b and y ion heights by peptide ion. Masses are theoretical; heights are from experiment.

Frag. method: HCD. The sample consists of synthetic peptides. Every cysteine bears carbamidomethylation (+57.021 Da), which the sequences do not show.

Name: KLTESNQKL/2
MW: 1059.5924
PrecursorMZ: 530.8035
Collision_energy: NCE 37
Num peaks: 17
132.102 12 y1
242.186 61 b2
260.197 84 y2
343.234 23 b3
388.255 15 y3
401.209 2 b7++
465.256 4 b8++
472.277 22 b4
502.298 17 y4
559.309 17 b5
589.330 45 y5
673.352 36 b6
718.373 17 y6
801.410 49 b7
819.421 100 y7
929.505 4 b8
932.505 36 y8

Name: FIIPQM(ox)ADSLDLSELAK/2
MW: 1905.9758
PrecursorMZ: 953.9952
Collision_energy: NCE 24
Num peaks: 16
147.113 1 y1
218.150 1 y2
261.160 21 b2
331.234 1 y3
374.244 6 b3
547.309 1 y5
660.393 2 y6
718.851 1 y13++
767.377 100 y14++
775.420 1 y7
823.919 16 y15++
975.536 3 y9
1090.563 2 y10
1161.600 2 y11
1308.635 3 y12
1533.746 14 y14

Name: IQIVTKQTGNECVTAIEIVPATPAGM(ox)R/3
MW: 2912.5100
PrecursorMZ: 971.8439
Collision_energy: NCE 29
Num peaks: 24
175.119 12 y1
242.150 31 b2
355.234 13 b3
408.705 6 y8++
454.302 8 b4
547.266 8 y5
555.350 3 b5
686.848 6 b12++
719.350 3 y7
736.382 4 b13++
786.906 10 b14++
811.504 4 b7
816.403 100 y8
822.425 10 b15++
878.967 3 b16++
915.472 26 y9
943.488 5 b17++
1028.556 15 y10
1157.598 16 y11
1212.658 3 b11
1230.615 4 y23++
1270.682 7 y12
1442.767 3 y14
1471.757 4 b13

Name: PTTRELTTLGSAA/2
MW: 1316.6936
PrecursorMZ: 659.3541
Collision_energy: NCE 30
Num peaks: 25
161.092 94 y2
199.108 12 b2
248.124 30 y3
305.146 27 y4
349.695 7 b6++
400.219 26 b7++
418.230 20 y5
450.743 85 b8++
456.257 16 b4
507.285 39 b9++
519.277 11 y6
535.796 69 b10++
579.312 58 b11++
585.299 13 b5
614.830 20 b12++
620.325 4 y7
698.383 43 b6
799.431 52 b7
900.479 99 b8
1013.563 100 b9
1070.584 75 b10
1119.600 9 y11
1157.616 48 b11
1220.648 8 y12
1228.653 3 b12

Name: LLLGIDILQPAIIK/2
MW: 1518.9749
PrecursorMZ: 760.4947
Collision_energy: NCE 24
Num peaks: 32
147.113 11 y1
227.175 100 b2
260.197 33 y2
340.259 23 b3
373.281 7 y3
391.760 1 y7++
397.281 63 b4
444.318 2 y4
448.302 1 y8++
505.816 1 y9++
510.365 28 b5
541.371 73 y5
562.358 3 y10++
590.869 2 y11++
625.392 31 b6
647.411 52 y12++
669.429 34 y6
703.953 5 y13++
738.476 20 b7
782.513 47 y7
851.560 7 b8
895.598 17 y8
979.619 9 b9
1010.624 69 y9
1076.671 1 b10
1123.708 12 y10
1147.708 3 b11
1180.730 42 y11
1260.793 3 b12
1293.814 17 y12
1373.877 1 b13
1406.898 1 y13

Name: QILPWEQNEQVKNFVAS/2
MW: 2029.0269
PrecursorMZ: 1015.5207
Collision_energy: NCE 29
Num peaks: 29
177.087 4 y2
242.150 100 b2
276.155 2 y3
355.234 54 b3
423.224 1 y4
452.287 2 b4
638.366 1 b5
665.362 26 y6
747.391 2 b12++
764.430 7 y7
767.409 3 b6
804.412 2 b13++
838.407 38 y14++
877.947 4 b14++
892.489 5 y8
894.949 15 y15++
895.467 11 b7
927.481 2 b15++
962.999 2 b16++
1021.531 4 y9
1135.574 5 y10
1138.553 3 b9
1263.633 7 y11
1266.611 3 b10
1365.680 5 b11
1392.675 7 y12
1578.755 4 y13
1675.807 34 y14
1788.891 4 y15

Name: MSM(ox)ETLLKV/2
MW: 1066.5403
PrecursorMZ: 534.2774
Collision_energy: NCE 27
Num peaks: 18
118.086 8 y1
219.080 28 b2
246.181 67 y2
359.265 19 y3
366.115 6 b3
425.241 17 y7++
468.757 31 y8++
472.349 9 y4
475.738 9 b8++
495.158 8 b4
573.397 18 y5
596.205 9 b5
702.440 35 y6
709.290 21 b6
822.374 33 b7
849.475 55 y7
936.507 100 y8
950.469 3 b8

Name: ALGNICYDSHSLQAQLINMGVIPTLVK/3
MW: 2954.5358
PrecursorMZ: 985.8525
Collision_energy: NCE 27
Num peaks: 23
185.128 12 b2
242.150 9 b3
246.181 12 y2
356.193 15 b4
469.277 15 b5
557.366 100 y5
670.450 19 y6
730.335 21 b13++
765.854 32 b14++
826.540 53 y8
829.883 79 b15++
886.425 72 b16++
957.580 25 y9
999.989 10 b18++
1025.080 10 y19++
1065.509 19 b19++
1071.623 82 y10
1082.593 11 y20++
1184.707 48 y11
1244.140 22 y22++
1297.791 25 y12
1386.215 10 y25++
1425.850 11 y13

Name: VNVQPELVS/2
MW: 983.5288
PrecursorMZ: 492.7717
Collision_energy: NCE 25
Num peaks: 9
106.050 22 y1
205.118 22 y2
214.119 31 b2
313.187 18 b3
441.246 25 b4
544.298 36 y5
667.341 36 b6
780.425 100 b7
879.493 10 b8

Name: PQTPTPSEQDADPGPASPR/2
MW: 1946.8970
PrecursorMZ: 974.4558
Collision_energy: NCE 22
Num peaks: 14
226.119 5 b2
327.166 18 b3
525.267 10 b5
681.368 100 y7
796.395 3 y8
811.376 15 y16++
861.900 23 y17++
867.432 9 y9
966.453 5 b9
1081.480 3 b10
1267.544 76 b12
1423.645 11 y14
1621.745 14 y16
1722.793 4 y17

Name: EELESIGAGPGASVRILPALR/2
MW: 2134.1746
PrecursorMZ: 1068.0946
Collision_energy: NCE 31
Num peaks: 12
175.119 100 y1
259.092 31 b2
372.177 17 b3
456.293 47 y4
501.219 15 b4
569.377 23 y5
625.391 15 y12++
717.931 15 y15++
774.473 22 y16++
817.989 69 y17++
939.052 70 y19++
1003.573 34 y20++

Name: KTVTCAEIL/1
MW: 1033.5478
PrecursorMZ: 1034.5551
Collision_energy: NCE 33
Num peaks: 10
132.102 2 y1
230.150 8 b2
245.186 4 y2
329.218 17 b3
430.266 18 b4
590.297 21 b5
661.334 42 b6
706.344 4 y6
790.376 100 b7
903.460 66 b8